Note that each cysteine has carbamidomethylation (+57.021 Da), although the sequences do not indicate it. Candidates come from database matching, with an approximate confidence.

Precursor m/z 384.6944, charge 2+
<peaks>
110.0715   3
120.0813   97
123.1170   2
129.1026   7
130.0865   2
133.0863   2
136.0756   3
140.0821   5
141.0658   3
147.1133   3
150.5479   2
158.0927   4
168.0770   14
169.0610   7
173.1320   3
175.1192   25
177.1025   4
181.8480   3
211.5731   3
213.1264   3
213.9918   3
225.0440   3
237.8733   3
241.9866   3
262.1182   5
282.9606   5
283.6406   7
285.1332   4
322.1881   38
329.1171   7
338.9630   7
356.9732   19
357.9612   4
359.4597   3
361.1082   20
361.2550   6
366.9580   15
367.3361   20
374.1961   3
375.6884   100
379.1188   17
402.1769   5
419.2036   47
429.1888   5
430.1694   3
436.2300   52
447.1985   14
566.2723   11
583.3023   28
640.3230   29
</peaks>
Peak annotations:
* 120.08 = imm(F)
* 158.09 = a2
* 168.08 = b2-18
* 169.06 = b2-17
* 175.12 = y1
* 262.12 = int. FN
* 283.64 = y4-17^2+
* 322.19 = y2
* 375.69 = precursor-18^2+
* 419.20 = y3-17
* 429.19 = b4-18
* 430.17 = b4-17
* 436.23 = y3
* 447.20 = b4
* 566.27 = y4-17
* 583.30 = y4
* 640.32 = y5
Top hit: QGFNFR (near certain, 99%)
Mods: none
Theoretical neutral mass: 767.3715 Da
Mass error: +3.6 ppm
Explained intensity: 72%
Source protein: Serpin A12 (SERPINA12, Q8IW75)
Location: 100-105
Precursor neutral mass: 767.374 Da
Order taken from the database: none

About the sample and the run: Source organism: Homo sapiens. The protease used was trypsin. The fragments were produced by HCD.